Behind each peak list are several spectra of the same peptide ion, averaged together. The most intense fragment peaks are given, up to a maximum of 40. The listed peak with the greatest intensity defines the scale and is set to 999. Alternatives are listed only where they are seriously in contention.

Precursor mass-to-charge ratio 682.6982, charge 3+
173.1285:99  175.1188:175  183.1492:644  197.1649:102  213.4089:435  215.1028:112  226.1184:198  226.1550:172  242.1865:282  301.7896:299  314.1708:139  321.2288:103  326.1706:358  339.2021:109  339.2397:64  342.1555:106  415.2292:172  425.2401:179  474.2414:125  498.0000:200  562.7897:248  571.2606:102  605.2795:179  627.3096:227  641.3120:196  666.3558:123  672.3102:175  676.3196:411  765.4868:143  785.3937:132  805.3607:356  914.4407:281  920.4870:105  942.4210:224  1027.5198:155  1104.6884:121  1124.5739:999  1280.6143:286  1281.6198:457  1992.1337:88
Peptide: KPLDVVLPELHEAMGGQGR
Conf.: very high
Molecular formula: C89H148N26O27S | Calculated monoisotopic mass: 2045.0728 Da | Intensity explained: 29% | Backbone bonds with an ion: 9 of 18 | Stretches of unproven order: K1-P2, D4-L7, P8-L10, G15-G18
Fragment assignments: {"y1": 175.1188, "b2": 226.1550, "internal-DVV": 314.1708, "b3-H2O": 321.2288, "internal-PLD": 326.1706, "b3": 339.2397, "internal-PLDV": 425.2401, "y5": 474.2414, "y6": 605.2795, "y7": 676.3196, "b7": 765.4868, "y8": 805.3607, "y9": 942.4210}

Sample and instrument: organism=Escherichia coli. The peptide ions were fragmented by HCD.